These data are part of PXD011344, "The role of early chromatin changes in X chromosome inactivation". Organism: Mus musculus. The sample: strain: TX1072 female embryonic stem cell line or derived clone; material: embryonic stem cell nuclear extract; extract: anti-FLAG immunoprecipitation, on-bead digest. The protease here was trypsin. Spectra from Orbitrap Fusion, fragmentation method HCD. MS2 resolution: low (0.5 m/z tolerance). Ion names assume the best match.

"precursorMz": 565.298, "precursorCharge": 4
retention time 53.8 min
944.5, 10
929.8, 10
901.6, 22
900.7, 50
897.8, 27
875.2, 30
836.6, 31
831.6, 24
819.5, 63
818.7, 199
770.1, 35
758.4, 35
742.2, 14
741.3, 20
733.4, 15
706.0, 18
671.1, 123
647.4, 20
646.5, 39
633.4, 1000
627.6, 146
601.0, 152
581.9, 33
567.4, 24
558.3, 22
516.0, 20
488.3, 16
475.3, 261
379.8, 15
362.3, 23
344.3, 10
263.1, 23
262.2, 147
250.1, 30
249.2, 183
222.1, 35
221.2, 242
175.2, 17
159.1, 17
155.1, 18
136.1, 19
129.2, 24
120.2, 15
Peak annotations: 221.2 is a2 | 249.2 is b2 | 262.2 is y2 | 362.3 is b3 | 558.3 is y14^3 | 581.9 is y15^3 | 601.0 is y16^3 | 633.4 is y17^3 | 671.1 is y18^3 or b13^2 | 758.4 is b8 | 818.7 is b15-H2O^2 | 836.6 is y14^2 | 900.7 is y16^2
Rank 1: TFLPGAGNEVLELRRPMDSR
Estimated probability: 99%
Alternative assignments: none
Monoisotopic mass: 2257.1637 Da
Explained intensity: 68%
Cleavages seen: 7 of 19
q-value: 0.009
Protein: DENN domain-containing protein 2B (Dennd2b, Q924W7)
Taxon: Mus musculus
Precursor neutral mass: 2257.163 Da